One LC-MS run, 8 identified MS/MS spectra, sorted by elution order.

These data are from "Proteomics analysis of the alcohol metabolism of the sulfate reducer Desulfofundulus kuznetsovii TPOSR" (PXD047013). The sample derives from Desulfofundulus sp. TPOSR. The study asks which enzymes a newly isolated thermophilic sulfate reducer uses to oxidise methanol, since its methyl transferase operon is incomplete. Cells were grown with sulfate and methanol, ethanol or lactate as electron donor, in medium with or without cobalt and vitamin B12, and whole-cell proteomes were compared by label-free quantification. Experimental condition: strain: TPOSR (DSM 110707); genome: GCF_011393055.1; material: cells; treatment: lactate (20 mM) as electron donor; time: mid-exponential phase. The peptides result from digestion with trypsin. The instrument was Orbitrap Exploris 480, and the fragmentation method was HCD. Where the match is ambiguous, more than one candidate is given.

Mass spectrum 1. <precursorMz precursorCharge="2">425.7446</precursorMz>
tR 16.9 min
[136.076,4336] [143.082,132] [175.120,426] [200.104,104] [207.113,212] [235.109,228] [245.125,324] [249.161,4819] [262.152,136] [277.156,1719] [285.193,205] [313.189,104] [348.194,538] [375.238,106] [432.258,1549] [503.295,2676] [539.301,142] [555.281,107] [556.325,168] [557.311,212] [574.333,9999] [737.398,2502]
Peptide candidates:
1) LYAAGISR (prob. 99%)
Modifications: none; Explained intensity: 99%; Bond coverage: 7 of 7; Order not shown by the fragments: none
Annotated peaks:
[136.076,4336][immonium Y] [143.082,132][int(AA)] [175.120,426][y1] [200.104,104][int(AAG)] [207.113,212][int(YA-CO)] [235.109,228][int(YA)] [245.125,324][y2-NH3] [249.161,4819][a2] [262.152,136][y2] [277.156,1719][b2] [285.193,205][unassigned] [313.189,104][int(AAGI)] [348.194,538][b3] [375.238,106][y3] [432.258,1549][y4] [503.295,2676][y5] [539.301,142][unassigned] [555.281,107][unassigned] [556.325,168][y6-H2O] [557.311,212][y6-NH3] [574.333,9999][y6] [737.398,2502][y7]

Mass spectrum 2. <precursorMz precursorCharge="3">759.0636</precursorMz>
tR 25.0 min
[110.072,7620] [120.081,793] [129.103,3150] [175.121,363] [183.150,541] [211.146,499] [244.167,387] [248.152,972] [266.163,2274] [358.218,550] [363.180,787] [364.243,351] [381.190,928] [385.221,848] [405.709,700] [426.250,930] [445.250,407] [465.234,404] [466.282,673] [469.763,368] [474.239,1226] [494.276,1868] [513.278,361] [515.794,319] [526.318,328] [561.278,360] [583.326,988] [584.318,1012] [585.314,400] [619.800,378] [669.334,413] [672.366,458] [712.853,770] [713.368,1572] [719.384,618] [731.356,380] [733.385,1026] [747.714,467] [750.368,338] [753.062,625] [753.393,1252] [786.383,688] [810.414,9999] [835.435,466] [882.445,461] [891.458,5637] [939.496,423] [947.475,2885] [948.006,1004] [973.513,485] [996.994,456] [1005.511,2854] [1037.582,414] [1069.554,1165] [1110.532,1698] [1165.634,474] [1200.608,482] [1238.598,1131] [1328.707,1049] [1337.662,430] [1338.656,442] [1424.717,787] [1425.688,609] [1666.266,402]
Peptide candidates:
1) HKDLPLFSVQYHPEASPGPR (prob. 99%)
Modifications: none; Explained intensity: 84%; Bond coverage: 16 of 19; Order not shown by the fragments: P5-L6, P17-P19
Annotated peaks:
[110.072,7620][immonium H] [120.081,793][immonium F] [129.103,3150][unassigned] [175.121,363][y1] [183.150,541][int(LP-CO)] [211.146,499][int(LP)] [244.167,387][unassigned] [248.152,972][b2-H2O] [266.163,2274][b2] [358.218,550][unassigned] [363.180,787][b3-H2O] [364.243,351][unassigned] [381.190,928][b3] [385.221,848][unassigned] [405.709,700][y8^2+] [426.250,930][y4] [445.250,407][int(PLFS)] [465.234,404][y9-H2O^2+] [466.282,673][a4] [469.763,368][b8^2+] [474.239,1226][y9^2+] [494.276,1868][b4] [513.278,361][y5] [515.794,319][unassigned] [526.318,328][unassigned] [561.278,360][unassigned] [583.326,988][b10^2+] [584.318,1012][y6] [585.314,400][unassigned] [619.800,378][y11^2+] [669.334,413][y12^2+] [672.366,458][unassigned] [712.853,770][y13^2+] [713.368,1572][y7] [719.384,618][unassigned] [731.356,380][unassigned] [733.385,1026][b12^2+] [747.714,467][unassigned] [750.368,338][unassigned] [753.062,625][p-H2O^3+] [753.393,1252][p-NH3^3+] [786.383,688][y14^2+] [810.414,9999][y8] [835.435,466][unassigned] [882.445,461][y16-H2O^2+] [891.458,5637][y16^2+] [939.496,423][y17-NH3^2+] [947.475,2885][y9] [948.006,1004][y17^2+] [973.513,485][unassigned] [996.994,456][y18-NH3^2+] [1005.511,2854][y18^2+] [1037.582,414][b9] [1069.554,1165][y19^2+] [1110.532,1698][y10] [1165.634,474][b10] [1200.608,482][unassigned] [1238.598,1131][y11] [1328.707,1049][b11] [1337.662,430][y12] [1338.656,442][y12 isotope] [1424.717,787][y13] [1425.688,609][unassigned] [1666.266,402][unassigned]

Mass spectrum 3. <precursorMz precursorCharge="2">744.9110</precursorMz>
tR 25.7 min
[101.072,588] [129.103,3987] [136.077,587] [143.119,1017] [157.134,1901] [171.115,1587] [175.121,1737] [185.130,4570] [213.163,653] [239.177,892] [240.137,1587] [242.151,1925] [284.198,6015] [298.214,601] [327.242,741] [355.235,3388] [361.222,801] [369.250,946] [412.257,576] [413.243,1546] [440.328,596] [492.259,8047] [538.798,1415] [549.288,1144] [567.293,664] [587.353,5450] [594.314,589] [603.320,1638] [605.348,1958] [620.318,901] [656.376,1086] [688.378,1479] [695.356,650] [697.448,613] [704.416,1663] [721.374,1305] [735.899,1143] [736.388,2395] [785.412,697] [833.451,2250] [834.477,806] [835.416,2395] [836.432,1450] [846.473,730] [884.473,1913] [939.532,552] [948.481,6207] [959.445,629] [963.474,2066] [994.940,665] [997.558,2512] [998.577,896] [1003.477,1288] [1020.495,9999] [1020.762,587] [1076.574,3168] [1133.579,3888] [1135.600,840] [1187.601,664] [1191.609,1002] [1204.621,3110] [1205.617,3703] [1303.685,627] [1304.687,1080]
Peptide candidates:
1) LGLEKDEVIPYGR (prob. 99%)
Modifications: none; Explained intensity: 46%; Bond coverage: 10 of 12; Order not shown by the fragments: P10-G12
Annotated peaks:
[101.072,588][unassigned] [129.103,3987][unassigned] [136.077,587][immonium Y] [143.119,1017][a2] [157.134,1901][unassigned] [171.115,1587][b2] [175.121,1737][y1] [185.130,4570][unassigned] [213.163,653][int(VI)] [239.177,892][unassigned] [240.137,1587][unassigned] [242.151,1925][unassigned] [284.198,6015][b3] [298.214,601][unassigned] [327.242,741][unassigned] [355.235,3388][unassigned] [361.222,801][unassigned] [369.250,946][unassigned] [412.257,576][unassigned] [413.243,1546][b4] [440.328,596][unassigned] [492.259,8047][y4] [538.798,1415][y9^2+] [549.288,1144][unassigned] [567.293,664][unassigned] [587.353,5450][unassigned] [594.314,589][y10-H2O^2+] [603.320,1638][y10^2+] [605.348,1958][y5] [620.318,901][unassigned] [656.376,1086][b6] [688.378,1479][y12^2+] [695.356,650][unassigned] [697.448,613][unassigned] [704.416,1663][y6] [721.374,1305][unassigned] [735.899,1143][p-H2O^2+] [736.388,2395][p-NH3^2+] [785.412,697][b7] [833.451,2250][y7] [834.477,806][unassigned] [835.416,2395][unassigned] [836.432,1450][unassigned] [846.473,730][unassigned] [884.473,1913][b8] [939.532,552][unassigned] [948.481,6207][y8] [959.445,629][unassigned] [963.474,2066][unassigned] [994.940,665][unassigned] [997.558,2512][b9] [998.577,896][unassigned] [1003.477,1288][unassigned] [1020.495,9999][unassigned] [1020.762,587][unassigned] [1076.574,3168][y9] [1133.579,3888][unassigned] [1135.600,840][unassigned] [1187.601,664][y10-H2O] [1191.609,1002][unassigned] [1204.621,3110][unassigned] [1205.617,3703][y10] [1303.685,627][unassigned] [1304.687,1080][unassigned]
Probable co-eluting peptide: IAVALGQNTAGMSVR (2+), giving b2 185.130, b4 355.235, y3 361.222, y5 549.288, y7 721.374, y8 835.416, b10 939.532, y9 963.474, y10 1020.495, y11 1133.579, y12 1204.621, y13 1303.685

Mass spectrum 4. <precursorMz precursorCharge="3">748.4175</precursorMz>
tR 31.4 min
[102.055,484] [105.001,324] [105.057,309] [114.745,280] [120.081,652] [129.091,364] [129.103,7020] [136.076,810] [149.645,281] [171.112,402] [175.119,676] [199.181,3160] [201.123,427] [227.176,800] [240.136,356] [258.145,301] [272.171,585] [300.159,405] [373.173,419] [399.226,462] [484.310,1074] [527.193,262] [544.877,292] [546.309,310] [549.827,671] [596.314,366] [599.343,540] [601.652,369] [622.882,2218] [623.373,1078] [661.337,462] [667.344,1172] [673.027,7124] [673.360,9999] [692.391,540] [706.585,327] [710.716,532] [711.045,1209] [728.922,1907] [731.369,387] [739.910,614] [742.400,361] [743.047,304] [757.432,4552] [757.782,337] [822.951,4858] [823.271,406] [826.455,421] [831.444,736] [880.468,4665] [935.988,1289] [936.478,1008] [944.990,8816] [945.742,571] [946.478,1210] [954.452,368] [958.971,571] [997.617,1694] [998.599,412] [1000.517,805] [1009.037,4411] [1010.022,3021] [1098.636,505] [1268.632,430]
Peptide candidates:
1) LIKEDMGPDAVIIGSYRLPR (prob. 90%)
Modifications: none; Explained intensity: 70%; Bond coverage: 10 of 19; Order not shown by the fragments: P8-D9, A10-L18
Annotated peaks:
[102.055,484][immonium E] [105.001,324][unassigned] [105.057,309][unassigned] [114.745,280][unassigned] [120.081,652][unassigned] [129.091,364][unassigned] [129.103,7020][unassigned] [136.076,810][immonium Y] [149.645,281][unassigned] [171.112,402][unassigned] [175.119,676][y1] [199.181,3160][a2] [201.123,427][unassigned] [227.176,800][b2] [240.136,356][int(KE-H2O)] [258.145,301][int(KE)] [272.171,585][y2] [300.159,405][unassigned] [373.173,419][int(KED)] [399.226,462][int(DAVI)] [484.310,1074][b4] [527.193,262][unassigned] [544.877,292][unassigned] [546.309,310][unassigned] [549.827,671][unassigned] [596.314,366][unassigned] [599.343,540][b5] [601.652,369][unassigned] [622.882,2218][y11^2+] [623.373,1078][unassigned] [661.337,462][unassigned] [667.344,1172][unassigned] [673.027,7124][y18^3+] [673.360,9999][y18^3+ isotope] [692.391,540][unassigned] [706.585,327][unassigned] [710.716,532][y19^3+] [711.045,1209][y19^3+ isotope] [728.922,1907][y13^2+] [731.369,387][unassigned] [739.910,614][unassigned] [742.400,361][unassigned] [743.047,304][unassigned] [757.432,4552][y14^2+] [757.782,337][unassigned] [822.951,4858][y15^2+] [823.271,406][unassigned] [826.455,421][unassigned] [831.444,736][y7-NH3] [880.468,4665][y16^2+] [935.988,1289][y17-H2O^2+] [936.478,1008][y17-NH3^2+] [944.990,8816][y17^2+] [945.742,571][unassigned] [946.478,1210][unassigned] [954.452,368][unassigned] [958.971,571][unassigned] [997.617,1694][unassigned] [998.599,412][unassigned] [1000.517,805][y18-NH3^2+] [1009.037,4411][y18^2+] [1010.022,3021][unassigned] [1098.636,505][unassigned] [1268.632,430][unassigned]

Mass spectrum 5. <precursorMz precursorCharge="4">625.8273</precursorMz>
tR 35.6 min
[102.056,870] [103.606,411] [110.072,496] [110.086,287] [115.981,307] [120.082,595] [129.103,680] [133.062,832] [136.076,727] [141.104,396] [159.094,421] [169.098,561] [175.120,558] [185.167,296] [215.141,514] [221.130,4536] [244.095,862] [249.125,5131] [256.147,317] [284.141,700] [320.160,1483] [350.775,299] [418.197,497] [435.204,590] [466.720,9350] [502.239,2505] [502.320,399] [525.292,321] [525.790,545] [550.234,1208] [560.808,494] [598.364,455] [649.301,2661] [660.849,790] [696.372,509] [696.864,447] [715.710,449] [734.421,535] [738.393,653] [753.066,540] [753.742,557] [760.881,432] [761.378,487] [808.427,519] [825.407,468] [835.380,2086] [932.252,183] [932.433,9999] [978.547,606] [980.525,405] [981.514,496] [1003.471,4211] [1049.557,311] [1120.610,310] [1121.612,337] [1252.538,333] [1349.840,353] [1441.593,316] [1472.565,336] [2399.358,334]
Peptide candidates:
1) DQLRPQLEEAAEAAGLGKDFVDK (prob. 90%)
Modifications: none; Explained intensity: 15%; Bond coverage: 10 of 22; Order not shown by the fragments: D1-Q2, L3-Q6, A11-E12, G15-L16, G17-K23
Annotated peaks:
[102.056,870][immonium E] [103.606,411][unassigned] [110.072,496][unassigned] [110.086,287][unassigned] [115.981,307][unassigned] [120.082,595][immonium F] [129.103,680][y1-H2O] [133.062,832][unassigned] [136.076,727][unassigned] [141.104,396][unassigned] [159.094,421][unassigned] [169.098,561][unassigned] [175.120,558][unassigned] [185.167,296][unassigned] [215.141,514][unassigned] [221.130,4536][unassigned] [244.095,862][b2] [249.125,5131][unassigned] [256.147,317][unassigned] [284.141,700][unassigned] [320.160,1483][unassigned] [350.775,299][unassigned] [418.197,497][unassigned] [435.204,590][unassigned] [466.720,9350][unassigned] [502.239,2505][unassigned] [502.320,399][unassigned] [525.292,321][y10^2+] [525.790,545][unassigned] [550.234,1208][unassigned] [560.808,494][y11^2+] [598.364,455][unassigned] [649.301,2661][unassigned] [660.849,790][y13^2+] [696.372,509][y14^2+] [696.864,447][unassigned] [715.710,449][unassigned] [734.421,535][unassigned] [738.393,653][b6] [753.066,540][y21^3+] [753.742,557][unassigned] [760.881,432][y15^2+] [761.378,487][y15^2+ isotope] [808.427,519][y7] [825.407,468][y16^2+] [835.380,2086][unassigned] [932.252,183][unassigned] [932.433,9999][unassigned] [978.547,606][y9] [980.525,405][b8] [981.514,496][unassigned] [1003.471,4211][unassigned] [1049.557,311][y10] [1120.610,310][y11] [1121.612,337][y11 isotope] [1252.538,333][unassigned] [1349.840,353][unassigned] [1441.593,316][unassigned] [1472.565,336][unassigned] [2399.358,334][unassigned]
Probable co-eluting peptide: TFAPWVDMER (2+), giving y1 175.120, b2 249.125, y3 435.204, y4 550.234, y5 649.301, y6 835.380, y7 932.433, y8 1003.471

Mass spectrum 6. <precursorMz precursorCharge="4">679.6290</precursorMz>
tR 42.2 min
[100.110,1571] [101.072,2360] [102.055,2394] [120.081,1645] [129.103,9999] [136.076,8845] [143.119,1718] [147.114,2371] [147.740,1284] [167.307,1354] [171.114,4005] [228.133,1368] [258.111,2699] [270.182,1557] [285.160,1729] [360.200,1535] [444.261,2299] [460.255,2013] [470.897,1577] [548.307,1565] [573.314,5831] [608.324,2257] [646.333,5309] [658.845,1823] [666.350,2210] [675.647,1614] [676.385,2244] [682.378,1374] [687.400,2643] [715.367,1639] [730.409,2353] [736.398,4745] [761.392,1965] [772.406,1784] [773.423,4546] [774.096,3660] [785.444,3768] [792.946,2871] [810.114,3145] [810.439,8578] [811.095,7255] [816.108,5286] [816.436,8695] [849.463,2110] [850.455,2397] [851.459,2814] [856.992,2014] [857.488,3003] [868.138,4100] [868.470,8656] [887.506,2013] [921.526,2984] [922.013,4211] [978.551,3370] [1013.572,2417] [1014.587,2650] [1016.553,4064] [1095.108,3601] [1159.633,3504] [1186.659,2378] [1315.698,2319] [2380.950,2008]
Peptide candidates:
1) LGVQEYAIEKLGVEAVELKWGQGAK (prob. 99%)
Modifications: none; Explained intensity: 60%; Bond coverage: 18 of 24; Order not shown by the fragments: G12-V13, A15-V16, L18-K19, G21-A24
Annotated peaks:
[100.110,1571][unassigned] [101.072,2360][immonium Q] [102.055,2394][immonium E] [120.081,1645][unassigned] [129.103,9999][y1-H2O] [136.076,8845][immonium Y] [143.119,1718][a2] [147.114,2371][y1] [147.740,1284][unassigned] [167.307,1354][unassigned] [171.114,4005][b2] [228.133,1368][int(VQ)] [258.111,2699][int(QE)] [270.182,1557][b3] [285.160,1729][int(GVQ)] [360.200,1535][unassigned] [444.261,2299][y8^2+] [460.255,2013][y5] [470.897,1577][unassigned] [548.307,1565][unassigned] [573.314,5831][unassigned] [608.324,2257][unassigned] [646.333,5309][y6] [658.845,1823][unassigned] [666.350,2210][unassigned] [675.647,1614][unassigned] [676.385,2244][unassigned] [682.378,1374][unassigned] [687.400,2643][unassigned] [715.367,1639][unassigned] [730.409,2353][y20^3+] [736.398,4745][y14^2+] [761.392,1965][b7] [772.406,1784][unassigned] [773.423,4546][y21^3+] [774.096,3660][unassigned] [785.444,3768][unassigned] [792.946,2871][y15^2+] [810.114,3145][unassigned] [810.439,8578][unassigned] [811.095,7255][unassigned] [816.108,5286][y22^3+] [816.436,8695][y22^3+ isotope] [849.463,2110][unassigned] [850.455,2397][unassigned] [851.459,2814][unassigned] [856.992,2014][y16^2+] [857.488,3003][y16^2+ isotope] [868.138,4100][y24^3+] [868.470,8656][y24^3+ isotope] [887.506,2013][y8] [921.526,2984][y17^2+] [922.013,4211][unassigned] [978.551,3370][unassigned] [1013.572,2417][y19^2+] [1014.587,2650][unassigned] [1016.553,4064][y9] [1095.108,3601][y20^2+] [1159.633,3504][y21^2+] [1186.659,2378][y11] [1315.698,2319][y12] [2380.950,2008][unassigned]

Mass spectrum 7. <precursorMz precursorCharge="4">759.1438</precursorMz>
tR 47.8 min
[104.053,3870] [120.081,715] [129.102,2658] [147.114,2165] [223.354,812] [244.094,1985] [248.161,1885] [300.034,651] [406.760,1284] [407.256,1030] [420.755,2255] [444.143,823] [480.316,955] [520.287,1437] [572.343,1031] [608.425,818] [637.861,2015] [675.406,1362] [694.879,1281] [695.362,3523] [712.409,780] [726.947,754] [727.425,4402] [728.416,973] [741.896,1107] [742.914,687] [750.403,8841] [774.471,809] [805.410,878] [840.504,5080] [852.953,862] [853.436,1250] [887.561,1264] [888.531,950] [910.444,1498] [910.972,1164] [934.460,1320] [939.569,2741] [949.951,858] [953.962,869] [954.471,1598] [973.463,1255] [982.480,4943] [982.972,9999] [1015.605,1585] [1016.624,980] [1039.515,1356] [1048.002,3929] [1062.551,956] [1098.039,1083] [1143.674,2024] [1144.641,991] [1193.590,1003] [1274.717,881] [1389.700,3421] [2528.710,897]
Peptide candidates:
1) MTKPLVGIVMGSDSDLPVMKEAVDMLEK (prob. 90%)
Modifications: none; Explained intensity: 48%; Bond coverage: 13 of 27; Order not shown by the fragments: M1-G7, D13-L16, P17-V18, A22-D24, M25-E27
Annotated peaks:
[104.053,3870][immonium M] [120.081,715][unassigned] [129.102,2658][y1-H2O] [147.114,2165][y1] [223.354,812][unassigned] [244.094,1985][unassigned] [248.161,1885][unassigned] [300.034,651][unassigned] [406.760,1284][unassigned] [407.256,1030][unassigned] [420.755,2255][b8^2+] [444.143,823][unassigned] [480.316,955][int(PLVGI)] [520.287,1437][y4] [572.343,1031][unassigned] [608.425,818][unassigned] [637.861,2015][unassigned] [675.406,1362][unassigned] [694.879,1281][unassigned] [695.362,3523][y12^2+] [712.409,780][unassigned] [726.947,754][unassigned] [727.425,4402][b7] [728.416,973][unassigned] [741.896,1107][unassigned] [742.914,687][unassigned] [750.403,8841][unassigned] [774.471,809][unassigned] [805.410,878][y7] [840.504,5080][b8] [852.953,862][unassigned] [853.436,1250][unassigned] [887.561,1264][unassigned] [888.531,950][unassigned] [910.444,1498][y16^2+] [910.972,1164][unassigned] [934.460,1320][y8] [939.569,2741][b9] [949.951,858][unassigned] [953.962,869][y17^2+] [954.471,1598][y17^2+ isotope] [973.463,1255][y18-H2O^2+] [982.480,4943][y18^2+] [982.972,9999][unassigned] [1015.605,1585][unassigned] [1016.624,980][unassigned] [1039.515,1356][unassigned] [1048.002,3929][y19^2+] [1062.551,956][y9] [1098.039,1083][unassigned] [1143.674,2024][unassigned] [1144.641,991][unassigned] [1193.590,1003][y10] [1274.717,881][unassigned] [1389.700,3421][y12] [2528.710,897][unassigned]

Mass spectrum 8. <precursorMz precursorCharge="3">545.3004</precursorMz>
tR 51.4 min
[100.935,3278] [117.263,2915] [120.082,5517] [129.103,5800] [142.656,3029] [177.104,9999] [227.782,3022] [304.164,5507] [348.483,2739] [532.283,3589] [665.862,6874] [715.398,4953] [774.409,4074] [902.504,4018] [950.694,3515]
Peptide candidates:
1) GFVTDVLKEVIEER (prob. 90%)
Modifications: none; Explained intensity: 59%; Bond coverage: 5 of 13; Order not shown by the fragments: G1-F2, T4-L7, E9-E12, E13-R14
Annotated peaks:
[100.935,3278][unassigned] [117.263,2915][unassigned] [120.082,5517][immonium F] [129.103,5800][unassigned] [142.656,3029][unassigned] [177.104,9999][a2] [227.782,3022][unassigned] [304.164,5507][b3] [348.483,2739][unassigned] [532.283,3589][unassigned] [665.862,6874][b12^2+] [715.398,4953][y12^2+] [774.409,4074][y6] [902.504,4018][y7] [950.694,3515][unassigned]